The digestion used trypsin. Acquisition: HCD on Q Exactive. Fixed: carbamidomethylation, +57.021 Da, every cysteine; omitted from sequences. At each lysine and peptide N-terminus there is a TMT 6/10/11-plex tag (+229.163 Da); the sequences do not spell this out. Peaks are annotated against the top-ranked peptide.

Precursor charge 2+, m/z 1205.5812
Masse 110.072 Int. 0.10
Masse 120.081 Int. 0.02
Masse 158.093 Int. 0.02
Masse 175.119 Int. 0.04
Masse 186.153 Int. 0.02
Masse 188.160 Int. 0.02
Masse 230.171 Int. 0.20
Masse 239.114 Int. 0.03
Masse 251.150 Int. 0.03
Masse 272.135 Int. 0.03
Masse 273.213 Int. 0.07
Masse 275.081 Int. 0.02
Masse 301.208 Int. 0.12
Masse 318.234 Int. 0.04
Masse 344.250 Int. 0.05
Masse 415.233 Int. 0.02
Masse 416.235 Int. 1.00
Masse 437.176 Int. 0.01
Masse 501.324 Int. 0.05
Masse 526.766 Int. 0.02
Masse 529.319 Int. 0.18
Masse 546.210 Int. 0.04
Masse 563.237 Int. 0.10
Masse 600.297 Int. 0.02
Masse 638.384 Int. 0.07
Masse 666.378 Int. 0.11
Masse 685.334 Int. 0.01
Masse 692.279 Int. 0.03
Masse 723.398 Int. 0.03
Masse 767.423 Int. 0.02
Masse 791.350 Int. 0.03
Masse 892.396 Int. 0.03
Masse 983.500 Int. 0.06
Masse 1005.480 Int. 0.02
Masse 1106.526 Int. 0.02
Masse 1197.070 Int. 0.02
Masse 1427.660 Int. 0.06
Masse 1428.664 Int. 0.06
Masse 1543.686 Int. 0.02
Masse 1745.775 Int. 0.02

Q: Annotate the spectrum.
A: 175.119 is y1, 563.237 is y4, 692.279 is y5, 791.350 is y6, 892.396 is y7, 1005.480 is y8, 1106.526 is y9, 1427.660 is y12, 301.208 is b1, 416.235 is b2, 529.319 is b3, 666.378 is b4, 767.423 is b5, 983.500 is b7, 158.093 is y1-NH3, 272.135 is y2-NH3, 546.210 is y4-NH3, 600.297 is b9-H2O²⁺, 273.213 is a1, 501.324 is a3, 638.384 is a4, 1197.070 is parent-NH3²⁺, 239.114 is int HT, 251.150 is int IH, 275.081 is int NC, 110.072 is imm H, 120.081 is imm F, 230.171 is whole tag, 1428.664 is y12 isotope

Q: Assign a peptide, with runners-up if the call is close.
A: ADIHTTDSFSTLTVENCNR
Chance of being right: 99%
Runners-up: none in contention

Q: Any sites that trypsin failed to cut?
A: It has none.

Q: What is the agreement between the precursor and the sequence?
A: Expected m/z 1205.5789; deviation +1.9 ppm.